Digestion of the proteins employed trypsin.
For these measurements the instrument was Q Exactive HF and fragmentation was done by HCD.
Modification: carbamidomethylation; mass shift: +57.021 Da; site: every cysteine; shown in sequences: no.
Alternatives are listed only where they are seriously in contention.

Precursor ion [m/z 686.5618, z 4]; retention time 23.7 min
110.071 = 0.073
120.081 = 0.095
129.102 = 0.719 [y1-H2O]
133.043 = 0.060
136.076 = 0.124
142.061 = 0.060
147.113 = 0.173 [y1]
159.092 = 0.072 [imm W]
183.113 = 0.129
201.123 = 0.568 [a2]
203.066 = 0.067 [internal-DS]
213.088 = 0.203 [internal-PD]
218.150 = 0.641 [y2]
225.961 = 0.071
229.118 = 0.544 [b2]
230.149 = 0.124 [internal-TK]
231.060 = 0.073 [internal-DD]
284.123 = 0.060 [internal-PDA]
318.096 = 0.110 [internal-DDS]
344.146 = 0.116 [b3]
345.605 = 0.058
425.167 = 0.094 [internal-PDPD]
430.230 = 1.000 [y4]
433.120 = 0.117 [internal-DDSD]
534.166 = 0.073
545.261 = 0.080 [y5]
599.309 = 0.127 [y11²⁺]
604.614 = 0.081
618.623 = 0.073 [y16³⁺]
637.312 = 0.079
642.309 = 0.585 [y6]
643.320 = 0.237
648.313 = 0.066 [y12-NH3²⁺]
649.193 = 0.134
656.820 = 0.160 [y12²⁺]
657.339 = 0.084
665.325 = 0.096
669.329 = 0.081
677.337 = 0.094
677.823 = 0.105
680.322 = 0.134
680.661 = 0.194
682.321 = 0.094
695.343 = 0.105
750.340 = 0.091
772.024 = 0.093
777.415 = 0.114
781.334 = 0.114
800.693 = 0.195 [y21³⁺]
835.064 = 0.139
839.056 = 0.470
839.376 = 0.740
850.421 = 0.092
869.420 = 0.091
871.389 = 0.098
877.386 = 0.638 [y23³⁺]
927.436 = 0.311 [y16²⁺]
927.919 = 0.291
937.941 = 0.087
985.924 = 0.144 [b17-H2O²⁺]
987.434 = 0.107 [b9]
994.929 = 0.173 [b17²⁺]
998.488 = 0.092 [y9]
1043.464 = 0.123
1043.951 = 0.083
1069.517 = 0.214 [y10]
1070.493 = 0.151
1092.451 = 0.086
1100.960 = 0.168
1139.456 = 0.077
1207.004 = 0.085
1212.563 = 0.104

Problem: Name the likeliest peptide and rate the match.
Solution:
1. IDDSDDTKPEEWDKAENIPDPDAK | 99%

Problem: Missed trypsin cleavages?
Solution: The count is 1, after K14.